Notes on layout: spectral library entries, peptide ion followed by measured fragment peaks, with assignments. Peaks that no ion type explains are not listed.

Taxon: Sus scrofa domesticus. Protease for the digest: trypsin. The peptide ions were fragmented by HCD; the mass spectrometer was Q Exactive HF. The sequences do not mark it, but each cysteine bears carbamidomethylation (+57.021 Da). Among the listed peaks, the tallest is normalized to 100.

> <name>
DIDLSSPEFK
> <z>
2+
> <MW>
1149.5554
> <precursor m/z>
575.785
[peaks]
(120.081 28) <immonium F>
(129.102 18) <y1-H2O>
(130.086 5) <y1-NH3>
(147.113 8) <y1>
(199.108 4) <int PE-CO>
(201.123 100) <a2>
(227.102 9) <int PE>
(229.118 27) <b2>
(294.179 13) <y2>
(344.145 13) <b3>
(374.171 6) <int PEF>
(520.278 19) <y4>
(607.309 7) <y5>
(694.341 17) <y6>
(807.418 8) <y7>
(922.447 23) <y8>
P(correct): 99%